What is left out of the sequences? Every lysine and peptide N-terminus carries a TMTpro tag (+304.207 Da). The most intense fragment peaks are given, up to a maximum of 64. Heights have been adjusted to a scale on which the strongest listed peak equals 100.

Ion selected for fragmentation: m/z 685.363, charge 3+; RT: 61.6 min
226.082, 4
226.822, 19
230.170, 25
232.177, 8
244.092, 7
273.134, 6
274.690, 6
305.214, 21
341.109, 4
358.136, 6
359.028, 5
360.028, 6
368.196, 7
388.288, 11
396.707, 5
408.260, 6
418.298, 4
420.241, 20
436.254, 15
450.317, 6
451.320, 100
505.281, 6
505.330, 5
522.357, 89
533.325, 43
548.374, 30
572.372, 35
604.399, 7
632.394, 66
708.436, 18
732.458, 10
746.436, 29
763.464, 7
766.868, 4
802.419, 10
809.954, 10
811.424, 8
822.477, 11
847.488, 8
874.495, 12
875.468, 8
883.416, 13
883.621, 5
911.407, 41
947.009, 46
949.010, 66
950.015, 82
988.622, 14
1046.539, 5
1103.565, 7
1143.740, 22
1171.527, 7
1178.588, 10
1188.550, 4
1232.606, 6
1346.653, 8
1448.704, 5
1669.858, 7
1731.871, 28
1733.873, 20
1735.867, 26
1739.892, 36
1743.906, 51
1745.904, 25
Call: DLVNQDGGENWAK (confidence 0.99)
PTMs: only the fixed ones
Chemical formula: C77[13C]14H142N20[15N]4O29
Explained intensity: 37%
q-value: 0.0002
Explained peaks: y(1) = 451.320 | y(2) = 522.357 | b(3) = 632.394 | b(2) = 533.325 | b(4) = 746.436 | cleaved tag = 305.214 | b(1) = 420.241 | y(3) = 708.436 | b(5) = 874.495 | y(4) = 822.477 | b(10) = 1346.653 | a(3) = 604.399 | int(GGE) = 244.092 | b(8) = 1103.565 | int(NQD) = 358.136 | b(9) = 1232.606 | b(7) = 1046.539 | a(2) = 505.330 | int(GGE-H2O) = 226.082
Apparently also in the isolation window: LSQVDESDLTNPK/3 at m/z 685.38, with y(2) = 548.374 | b(4) = 732.458 | y(4) = 763.464 | b(5) = 847.488 | b(8) = 1178.588

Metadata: Protein digestion was performed with trypsin. Run on Orbitrap Fusion Lumos.